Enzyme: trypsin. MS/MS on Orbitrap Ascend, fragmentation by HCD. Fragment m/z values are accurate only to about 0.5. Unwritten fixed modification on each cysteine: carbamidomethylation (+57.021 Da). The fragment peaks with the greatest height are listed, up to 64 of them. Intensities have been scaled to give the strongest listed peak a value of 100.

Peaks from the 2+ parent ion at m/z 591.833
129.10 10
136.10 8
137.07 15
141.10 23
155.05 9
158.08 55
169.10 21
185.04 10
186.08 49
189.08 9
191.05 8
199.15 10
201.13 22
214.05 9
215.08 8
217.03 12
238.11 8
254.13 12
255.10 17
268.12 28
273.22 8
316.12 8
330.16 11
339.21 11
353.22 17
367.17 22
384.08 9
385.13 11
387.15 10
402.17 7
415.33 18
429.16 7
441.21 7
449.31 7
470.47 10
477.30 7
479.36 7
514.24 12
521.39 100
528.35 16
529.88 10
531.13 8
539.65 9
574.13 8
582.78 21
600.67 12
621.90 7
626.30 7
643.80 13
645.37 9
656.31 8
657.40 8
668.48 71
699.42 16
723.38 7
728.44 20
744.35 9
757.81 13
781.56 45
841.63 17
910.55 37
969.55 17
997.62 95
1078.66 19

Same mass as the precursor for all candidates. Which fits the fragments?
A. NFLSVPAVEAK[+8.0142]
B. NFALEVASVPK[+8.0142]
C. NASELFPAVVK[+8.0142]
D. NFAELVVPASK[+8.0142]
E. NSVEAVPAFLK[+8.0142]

Option: C; peptide: NASELFPAVVK[+8.0142]. Ion types: b and y; matched: 2 for A, 2 for B, 11 for C, 2 for D and 4 for E.

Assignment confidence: firm
Fragment matches: y1-H2O at 137.07; y1 at 155.05; a2 at 158.08; b2-NH3 at 169.10; b2 at 186.08; y2 at 254.13; b3-H2O at 255.10; b3 at 273.22; y3 at 353.22; b4-NH3 at 385.13; b4 at 402.17; y5 at 521.39; p-H2O²⁺ at 582.78; b6-NH3 at 645.37; y6 at 668.48; y7 at 781.56; y8 at 910.55; y9 at 997.62